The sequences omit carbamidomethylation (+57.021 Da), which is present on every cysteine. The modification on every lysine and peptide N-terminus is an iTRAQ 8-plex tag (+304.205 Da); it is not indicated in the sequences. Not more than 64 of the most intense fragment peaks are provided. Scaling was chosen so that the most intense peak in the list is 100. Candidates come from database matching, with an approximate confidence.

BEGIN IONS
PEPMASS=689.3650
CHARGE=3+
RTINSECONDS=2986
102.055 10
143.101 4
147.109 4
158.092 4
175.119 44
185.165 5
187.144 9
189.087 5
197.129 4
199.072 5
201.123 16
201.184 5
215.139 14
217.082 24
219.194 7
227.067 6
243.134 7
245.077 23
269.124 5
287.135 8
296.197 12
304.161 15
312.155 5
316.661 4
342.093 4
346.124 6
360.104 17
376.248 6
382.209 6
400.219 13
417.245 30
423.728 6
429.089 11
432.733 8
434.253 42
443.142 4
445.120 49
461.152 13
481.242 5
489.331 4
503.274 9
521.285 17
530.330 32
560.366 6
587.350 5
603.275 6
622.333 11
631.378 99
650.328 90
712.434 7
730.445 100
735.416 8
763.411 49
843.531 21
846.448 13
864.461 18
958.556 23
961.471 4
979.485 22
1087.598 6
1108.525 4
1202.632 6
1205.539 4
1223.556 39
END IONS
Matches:
1) ESELTDEDIVTILER - very high, 99%
Modified residues: only the fixed ones; Chemical formula: C81[13C]7H148N21[15N]O34; Theoretical neutral mass: 2065.0733 Da; Mass error: -0.1 ppm; Share of listed intensity explained: 84%; Bond coverage: 14 of 14; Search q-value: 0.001; Neutral mass: 2065.073 Da
Assignments:
  730.445 y6
  631.378 y5
  650.328 b3
  763.411 b4
  175.119 y1
  434.253 b1
  1223.556 b8
  530.330 y4
  417.245 y3
  217.082 internal SE
  958.556 y8
  245.077 internal DE
  979.485 b6
  843.531 y7
  864.461 b5
  521.285 b2
  360.104 internal DED
  201.123 internal VT
  304.161 y2
  215.139 internal LT
  400.219 y3-NH3
  461.152 internal TDED
  846.448 b5-H2O
  622.333 a3
  102.055 imm. E
  187.144 internal LT-CO
  503.274 b2-H2O
  287.135 y2-NH3
  735.416 a4
  712.434 y6-H2O
  243.134 internal EL
  227.067 internal DE-H2O
  346.124 internal TDE
  1202.632 y10
  1087.598 y9
  199.072 internal SE-H2O
  189.087 internal SE-CO
  158.092 y1-NH3
  1108.525 b7
  342.093 internal DED-H2O
  1205.539 b8-H2O
  197.129 internal LT-H2O
  961.471 b6-H2O

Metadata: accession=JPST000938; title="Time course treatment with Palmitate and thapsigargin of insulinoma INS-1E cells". The origin of the sample is Rattus rattus. Sample details: material: INS-1E insulinoma cells; strain: INS-1E. Proteolysis was carried out with trypsin. Instrument and fragmentation method: LTQ Orbitrap Velos, HCD.